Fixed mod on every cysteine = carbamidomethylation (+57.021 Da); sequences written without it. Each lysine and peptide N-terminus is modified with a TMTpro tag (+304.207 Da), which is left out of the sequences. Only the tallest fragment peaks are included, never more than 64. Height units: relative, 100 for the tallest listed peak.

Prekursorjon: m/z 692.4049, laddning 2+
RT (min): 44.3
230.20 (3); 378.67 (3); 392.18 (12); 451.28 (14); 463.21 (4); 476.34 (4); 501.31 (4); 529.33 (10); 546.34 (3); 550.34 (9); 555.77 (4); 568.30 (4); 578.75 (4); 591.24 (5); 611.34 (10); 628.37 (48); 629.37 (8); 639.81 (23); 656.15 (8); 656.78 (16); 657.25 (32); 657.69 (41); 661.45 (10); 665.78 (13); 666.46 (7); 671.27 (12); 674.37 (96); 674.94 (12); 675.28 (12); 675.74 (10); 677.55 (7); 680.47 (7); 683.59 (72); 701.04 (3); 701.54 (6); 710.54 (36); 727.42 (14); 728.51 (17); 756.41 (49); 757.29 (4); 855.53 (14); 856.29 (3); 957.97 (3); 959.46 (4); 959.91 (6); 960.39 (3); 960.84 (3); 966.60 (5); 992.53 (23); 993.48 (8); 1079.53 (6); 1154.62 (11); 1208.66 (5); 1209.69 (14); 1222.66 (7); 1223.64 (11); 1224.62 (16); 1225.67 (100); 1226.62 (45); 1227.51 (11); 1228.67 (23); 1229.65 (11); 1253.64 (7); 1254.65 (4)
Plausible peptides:
* SHQVPLSGVR (confident)
Precursor mass error: -0.2 ppm; Backbone bonds with an ion: 7 of 9; Source protein: Probable phosphoketolase (KY5_7543c, A0A291QLH4); Residues: 301-310; Organism: Streptomyces formicae; Precursor neutral mass: 1382.795 Da; Order not shown by the fragments: P5-L6, S7-G8
Marked peaks:
mz,ion
628.37,y6
727.42,y7
855.53,y8
992.53,y9
392.18,b1
529.33,b2
657.25,b3
756.41,b4
966.60,b6
555.77,b8(2+)
1209.69,b9
611.34,y6-NH3
501.31,a2
728.51,a4
683.59,parent-H2O(2+)
757.29,b4 M+1
993.48,y9 M+1

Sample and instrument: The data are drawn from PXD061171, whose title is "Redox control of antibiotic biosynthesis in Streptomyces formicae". Taxon: Streptomyces formicae. Experimental condition: material: whole-cell biomass; medium: SFM agar; time: 5 days growth. The peptides result from digestion with trypsin. Fragment spectra were generated by CID and measured on Orbitrap Eclipse. Fragment masses are of low resolution, good to about 0.5 m/z.